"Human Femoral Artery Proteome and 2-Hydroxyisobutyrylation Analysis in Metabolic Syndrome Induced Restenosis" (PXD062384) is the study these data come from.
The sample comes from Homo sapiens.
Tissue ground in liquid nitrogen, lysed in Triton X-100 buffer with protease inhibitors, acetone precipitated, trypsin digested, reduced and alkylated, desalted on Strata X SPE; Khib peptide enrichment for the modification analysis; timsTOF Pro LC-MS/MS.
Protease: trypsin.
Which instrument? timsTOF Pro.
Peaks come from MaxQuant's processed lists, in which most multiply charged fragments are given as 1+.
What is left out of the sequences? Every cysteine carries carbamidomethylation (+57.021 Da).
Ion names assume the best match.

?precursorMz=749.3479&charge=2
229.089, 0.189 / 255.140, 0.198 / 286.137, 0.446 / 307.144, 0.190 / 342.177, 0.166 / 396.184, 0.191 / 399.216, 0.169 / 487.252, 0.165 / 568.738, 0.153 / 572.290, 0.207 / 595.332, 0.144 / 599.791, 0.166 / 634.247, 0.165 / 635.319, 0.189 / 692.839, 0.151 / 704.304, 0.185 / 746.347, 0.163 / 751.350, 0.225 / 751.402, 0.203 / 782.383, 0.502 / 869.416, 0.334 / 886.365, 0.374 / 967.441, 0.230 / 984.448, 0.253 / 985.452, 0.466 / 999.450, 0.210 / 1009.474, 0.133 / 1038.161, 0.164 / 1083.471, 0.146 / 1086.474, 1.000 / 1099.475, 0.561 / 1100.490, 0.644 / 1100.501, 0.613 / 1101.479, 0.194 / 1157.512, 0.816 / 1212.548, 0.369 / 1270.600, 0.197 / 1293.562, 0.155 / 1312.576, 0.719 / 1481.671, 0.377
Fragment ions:
286.137 → b3
307.144 → y2
635.319 → y6
782.383 → y7
869.416 → y8
984.448 → y9
1099.475 → y10
1212.548 → y11
Candidate peptides:
* GEVLDN(deam)SFTGGICK	high
Molecular formula: C63H100N16O24S
Calculated mass: 1496.6817 Da
Intensity explained: 23%
Bond coverage: 7 of 13